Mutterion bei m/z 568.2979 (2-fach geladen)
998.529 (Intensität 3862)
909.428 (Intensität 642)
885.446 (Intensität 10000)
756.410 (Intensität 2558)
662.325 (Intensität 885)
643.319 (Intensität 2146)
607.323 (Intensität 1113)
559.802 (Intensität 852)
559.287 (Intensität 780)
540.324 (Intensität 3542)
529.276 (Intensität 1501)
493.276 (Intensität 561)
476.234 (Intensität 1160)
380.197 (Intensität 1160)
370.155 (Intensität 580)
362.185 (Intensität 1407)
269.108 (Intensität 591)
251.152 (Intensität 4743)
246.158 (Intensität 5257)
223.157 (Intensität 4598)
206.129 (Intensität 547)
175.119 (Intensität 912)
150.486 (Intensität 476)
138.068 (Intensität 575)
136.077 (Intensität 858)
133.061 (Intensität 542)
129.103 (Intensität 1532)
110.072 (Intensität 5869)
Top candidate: HLEINPADAR (99%)
PTMs: none | Chemical formula: C48H78N16O16 | Mass error: +2.7 ppm | Intensity explained: 78% | Protein: Formate dehydrogenase (NADP) alpha subunit (SAMN02745219_03250, A0A1M6LVE9) | Position in protein: 445-454 | Precursor neutral mass: 1134.581 Da | Cleavage: one end was not made by the enzyme
Peak labels: 110.072: immonium H, 175.119: y1, 223.157: a2, 246.158: y2, 251.152: b2, 362.185: b3-H2O, 380.197: b3, 493.276: b4, 529.276: y5, 559.287: precursor-H2O^2, 607.323: b5, 643.319: y6, 756.410: y7, 885.446: y8, 998.529: y9

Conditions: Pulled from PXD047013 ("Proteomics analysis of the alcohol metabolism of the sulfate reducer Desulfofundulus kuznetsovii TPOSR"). Organism of origin: Desulfofundulus sp. TPOSR. The study asks which enzymes a newly isolated thermophilic sulfate reducer uses to oxidise methanol, since its methyl transferase operon is incomplete. Cells were grown with sulfate and methanol, ethanol or lactate as electron donor, in medium with or without cobalt and vitamin B12, and whole-cell proteomes were compared by label-free quantification. Conditions of this sample: strain: TPOSR (DSM 110707); genome: GCF_011393055.1; material: cells; treatment: methanol (20 mM) as electron donor; time: mid-exponential phase. The proteins had been digested by trypsin. Spectra from Orbitrap Exploris 480, fragmentation method HCD.